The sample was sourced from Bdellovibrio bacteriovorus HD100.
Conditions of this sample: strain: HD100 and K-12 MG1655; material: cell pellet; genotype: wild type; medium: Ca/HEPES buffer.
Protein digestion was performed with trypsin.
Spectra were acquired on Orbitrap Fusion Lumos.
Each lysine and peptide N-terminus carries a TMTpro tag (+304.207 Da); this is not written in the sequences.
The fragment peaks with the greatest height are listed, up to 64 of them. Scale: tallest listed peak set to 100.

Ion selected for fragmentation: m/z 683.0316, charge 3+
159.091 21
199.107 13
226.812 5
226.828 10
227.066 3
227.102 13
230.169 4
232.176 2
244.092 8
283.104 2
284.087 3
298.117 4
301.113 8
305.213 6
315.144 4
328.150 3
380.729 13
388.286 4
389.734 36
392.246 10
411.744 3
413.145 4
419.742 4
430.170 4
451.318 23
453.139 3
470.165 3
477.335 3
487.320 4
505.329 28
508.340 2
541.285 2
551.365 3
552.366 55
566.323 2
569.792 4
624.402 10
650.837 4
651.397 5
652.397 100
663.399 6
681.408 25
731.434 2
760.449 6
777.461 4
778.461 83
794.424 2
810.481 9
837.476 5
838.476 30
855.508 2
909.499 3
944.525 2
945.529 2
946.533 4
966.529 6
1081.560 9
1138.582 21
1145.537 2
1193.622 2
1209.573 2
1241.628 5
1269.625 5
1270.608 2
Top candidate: SLFWQDGMPETK (prob. 99%)
Mods: only the fixed ones
Mass error: -0.6 ppm
Share of listed intensity explained: 84%
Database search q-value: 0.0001
Taxon: Bdellovibrio bacteriovorus
Peak assignments: immonium W (159.091), internal PE-CO (199.107), internal PE (227.102), internal QD (244.092), internal QDG (301.113), cleaved tag (305.213), internal WQ (315.144), internal PET (328.150), y4-H2O++ (380.729), y4++ (389.734), b1 (392.246), internal WQD (430.170), y1 (451.318), a2 (477.335), b2-H2O (487.320), b2 (505.329), y2 (552.366), a3 (624.402), b3 (652.397), y3-H2O (663.399), y3 (681.408), y4-H2O (760.449), y4 (778.461), a4 (810.481), b4 (838.476), y5 (909.499), b5 (966.529), b6 (1081.560), b7 (1138.582), a8 (1241.628), b8 (1269.625)